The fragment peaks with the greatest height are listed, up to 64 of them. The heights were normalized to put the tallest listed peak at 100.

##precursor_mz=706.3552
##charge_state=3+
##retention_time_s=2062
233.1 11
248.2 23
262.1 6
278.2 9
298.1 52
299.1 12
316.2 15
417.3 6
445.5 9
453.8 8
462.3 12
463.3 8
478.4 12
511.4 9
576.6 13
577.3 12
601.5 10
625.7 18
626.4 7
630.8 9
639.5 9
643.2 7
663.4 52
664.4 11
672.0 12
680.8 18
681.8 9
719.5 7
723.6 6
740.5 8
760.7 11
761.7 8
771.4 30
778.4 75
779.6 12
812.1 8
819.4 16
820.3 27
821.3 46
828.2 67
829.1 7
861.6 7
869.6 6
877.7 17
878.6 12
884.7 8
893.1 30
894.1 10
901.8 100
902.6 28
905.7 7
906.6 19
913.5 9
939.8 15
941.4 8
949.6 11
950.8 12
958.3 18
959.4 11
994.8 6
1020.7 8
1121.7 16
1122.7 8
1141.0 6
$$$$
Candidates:
  DSLFNYQKTNKDSNTLTK (high, 99%)
Chemical formula: C91H145N25O33
Theoretical neutral mass: 2116.0437 Da
Error: +0.1 ppm
Intensity explained: 54%
Backbone bonds with an ion: 13 of 17
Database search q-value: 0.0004
Observed mass: 2116.044 Da
Marked peaks: 248.2: y2, 298.1: b3-H2O, 316.2: b3, 417.3: y11^3, 453.8: y8^2, 462.3: y4, 463.3: b4, 577.3: b5, 601.5: y15^3, 625.7: y11^2, 663.4: y6, 664.4: y6+i, 740.5: b6, 771.4: b13^2 or y13^2, 778.4: y7, 779.6: y7+i, 828.2: y14^2 or b14^2, 901.8: y15^2, 906.6: y8, 958.3: y16^2, 1020.7: y9, 1121.7: y10, 1122.7: y10+i

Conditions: organism=Ovis aries. Sample details: strain: Ile-de-France; material: granulosa cells from preovulatory follicles; fraction: gel band 4. Digestion was done with trypsin. Note that the instrument was LTQ Orbitrap Velos. Expect fragment mass errors of up to 0.5 m/z.